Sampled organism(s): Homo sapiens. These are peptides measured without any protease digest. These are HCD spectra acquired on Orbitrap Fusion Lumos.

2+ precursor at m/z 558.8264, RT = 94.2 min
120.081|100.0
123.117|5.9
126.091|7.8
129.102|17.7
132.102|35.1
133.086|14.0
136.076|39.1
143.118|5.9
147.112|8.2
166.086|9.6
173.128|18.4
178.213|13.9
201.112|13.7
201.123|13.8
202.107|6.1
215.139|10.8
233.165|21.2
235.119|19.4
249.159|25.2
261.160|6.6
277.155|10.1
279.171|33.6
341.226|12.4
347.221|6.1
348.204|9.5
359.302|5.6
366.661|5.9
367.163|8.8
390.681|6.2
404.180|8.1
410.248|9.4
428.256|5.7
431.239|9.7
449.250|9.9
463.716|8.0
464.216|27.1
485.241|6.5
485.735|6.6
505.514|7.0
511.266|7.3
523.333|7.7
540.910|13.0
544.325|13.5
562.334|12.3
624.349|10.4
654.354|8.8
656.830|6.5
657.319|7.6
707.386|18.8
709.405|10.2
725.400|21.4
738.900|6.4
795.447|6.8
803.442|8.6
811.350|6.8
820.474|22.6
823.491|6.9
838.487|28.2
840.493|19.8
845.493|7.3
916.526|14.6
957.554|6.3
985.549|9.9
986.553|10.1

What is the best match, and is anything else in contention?
1) YLPHLTLFL (confidence 99%)

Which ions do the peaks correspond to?
120.08 is Imm-F; 132.10 is y1; 136.08 is Imm-Y; 215.14 is int. LT; 235.12 is int. PH; 249.16 is a2; 261.16 is y2-18; 277.16 is b2; 279.17 is y2; 348.20 is int. LPH; 449.25 is int. PHLT; 511.27 is b4; 562.33 is int. PHLTL; 624.35 is b5; 707.39 is b6-18; 709.41 is int. PHLTLF; 725.40 is b6; 820.47 is b7-18; 838.49 is b7; 840.49 is y7; 957.55 is a8; 985.55 is b8; 986.55 is b8 isotope

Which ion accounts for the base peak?
What appears at m/z 120.081 is Imm-F, namely the immonium ion of phenylalanine.

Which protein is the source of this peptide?
Protein CLN8 (CLN8, Q9UBY8), residues 227 to 235.

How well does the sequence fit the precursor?
The calculated value is m/z 558.8262, and the resulting error is +0.3 ppm.

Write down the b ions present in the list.
b2, b4, b5, b6, b7 and b8.